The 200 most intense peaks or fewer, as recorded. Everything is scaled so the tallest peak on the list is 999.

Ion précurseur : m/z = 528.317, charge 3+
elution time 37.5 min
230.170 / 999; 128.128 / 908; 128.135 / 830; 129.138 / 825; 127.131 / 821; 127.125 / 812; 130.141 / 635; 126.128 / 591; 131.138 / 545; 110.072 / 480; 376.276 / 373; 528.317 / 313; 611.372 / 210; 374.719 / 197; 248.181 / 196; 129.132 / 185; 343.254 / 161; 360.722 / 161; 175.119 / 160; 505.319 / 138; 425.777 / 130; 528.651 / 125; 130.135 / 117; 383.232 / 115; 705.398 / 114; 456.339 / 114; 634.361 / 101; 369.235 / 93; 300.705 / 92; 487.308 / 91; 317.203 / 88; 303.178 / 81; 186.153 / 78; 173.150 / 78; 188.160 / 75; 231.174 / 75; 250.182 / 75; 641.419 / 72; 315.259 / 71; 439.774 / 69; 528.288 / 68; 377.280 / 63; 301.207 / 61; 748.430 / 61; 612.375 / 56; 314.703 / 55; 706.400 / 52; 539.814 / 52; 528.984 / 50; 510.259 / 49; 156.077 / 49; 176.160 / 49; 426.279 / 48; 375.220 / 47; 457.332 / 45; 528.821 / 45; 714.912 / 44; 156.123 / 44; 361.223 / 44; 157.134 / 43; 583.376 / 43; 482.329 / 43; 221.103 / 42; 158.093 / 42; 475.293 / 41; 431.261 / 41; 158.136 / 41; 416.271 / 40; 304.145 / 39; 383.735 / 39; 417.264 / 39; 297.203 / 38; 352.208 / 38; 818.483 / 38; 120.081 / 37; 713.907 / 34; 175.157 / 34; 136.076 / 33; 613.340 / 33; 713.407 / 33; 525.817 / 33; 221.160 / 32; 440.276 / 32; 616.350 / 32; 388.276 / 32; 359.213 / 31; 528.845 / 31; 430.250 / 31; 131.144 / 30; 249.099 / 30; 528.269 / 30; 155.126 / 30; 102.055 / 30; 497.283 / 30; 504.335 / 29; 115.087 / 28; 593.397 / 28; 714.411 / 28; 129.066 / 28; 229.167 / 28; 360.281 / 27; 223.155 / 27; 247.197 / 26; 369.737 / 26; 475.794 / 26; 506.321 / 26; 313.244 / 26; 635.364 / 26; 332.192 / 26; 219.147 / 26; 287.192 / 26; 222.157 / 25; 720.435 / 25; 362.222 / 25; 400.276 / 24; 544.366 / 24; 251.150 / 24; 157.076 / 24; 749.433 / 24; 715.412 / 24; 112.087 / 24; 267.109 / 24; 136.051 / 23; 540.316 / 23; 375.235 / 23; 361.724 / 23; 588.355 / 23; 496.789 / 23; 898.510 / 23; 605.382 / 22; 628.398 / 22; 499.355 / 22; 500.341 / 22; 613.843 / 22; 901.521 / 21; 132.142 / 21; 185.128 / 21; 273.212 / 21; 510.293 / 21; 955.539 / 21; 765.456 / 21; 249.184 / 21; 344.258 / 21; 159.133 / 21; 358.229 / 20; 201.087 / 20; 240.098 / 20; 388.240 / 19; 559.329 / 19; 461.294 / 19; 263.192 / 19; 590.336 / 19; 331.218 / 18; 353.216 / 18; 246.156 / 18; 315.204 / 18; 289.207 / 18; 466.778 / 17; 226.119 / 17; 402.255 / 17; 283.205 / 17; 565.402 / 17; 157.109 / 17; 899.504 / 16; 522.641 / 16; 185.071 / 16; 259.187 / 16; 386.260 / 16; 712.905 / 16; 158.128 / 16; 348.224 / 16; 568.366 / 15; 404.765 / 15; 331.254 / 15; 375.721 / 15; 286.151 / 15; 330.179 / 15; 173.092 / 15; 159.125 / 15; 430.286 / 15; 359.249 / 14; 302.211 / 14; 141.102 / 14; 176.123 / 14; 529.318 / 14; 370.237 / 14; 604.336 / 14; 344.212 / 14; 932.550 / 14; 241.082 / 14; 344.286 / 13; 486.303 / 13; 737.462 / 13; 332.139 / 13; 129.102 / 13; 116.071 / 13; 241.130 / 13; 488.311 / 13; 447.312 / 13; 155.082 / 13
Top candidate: [TMT6plex]-IREHLAEEK[TMT6plex]
Posterior probability: 99%
Lower-ranked matches: -
Modifications: a TMT 6/10/11-plex tag on the N-terminus and a TMT 6/10/11-plex tag on K9
Molecular formula: C64[13C]8H121N17[15N]2O20
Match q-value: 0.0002
Protein's organism: Emiliania huxleyi
Labelled peaks: 102.055 imm E, 110.072 imm H, 112.087 imm R-NH3, 126.128 reporter ion, 127.125 reporter ion, 127.131 reporter ion, 128.128 reporter ion, 128.135 reporter ion, 129.132 reporter ion, 129.138 reporter ion, 130.135 reporter ion, 130.141 reporter ion, 131.138 reporter ion, 131.144 reporter ion, 132.142 reporter ion 13C, 230.170 intact tag, 231.174 intact tag 13C, 250.182 b2++, 314.703 b3++, 315.204 b3++ 13C, 315.259 a1, 343.254 b1, 344.258 b1 13C, 359.249 y1-NH3, 374.719 b4-NH3++, 375.220 b4-NH3++ 13C, 375.721 b4-NH3++ 13C2, 376.276 y1, 377.280 y1 13C, 383.232 b4++, 383.735 b4++ 13C, 431.261 b5-NH3++, 439.774 b5++, 440.276 b5++ 13C, 466.778 b6-NH3++, 475.293 b6++, 475.794 b6++ 13C, 482.329 b2-NH3, 487.308 y2-H2O, 488.311 y2-H2O 13C, 499.355 b2, 505.319 y2, 506.321 y2 13C, 522.641 precursor-NH3+++, 528.317 precursor+++, 528.651 precursor+++ 13C, 528.984 precursor+++ 13C2, 529.318 precursor+++ 13C3, 539.814 b7++, 540.316 b7++ 13C, 604.336 b8++, 611.372 b3-NH3, 612.375 b3-NH3 13C, 616.350 y3-H2O, 628.398 b3, 634.361 y3, 635.364 y3 13C, 705.398 y4, 706.400 y4 13C, 737.462 a4, 748.430 b4-NH3, 749.433 b4-NH3 13C, 765.456 b4, 818.483 y5, 932.550 b6-NH3, 955.539 y6

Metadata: Source species: Emiliania huxleyi. Proteins were proteolysed with trypsin. For these measurements the instrument was Q Exactive HF and fragmentation was done by HCD.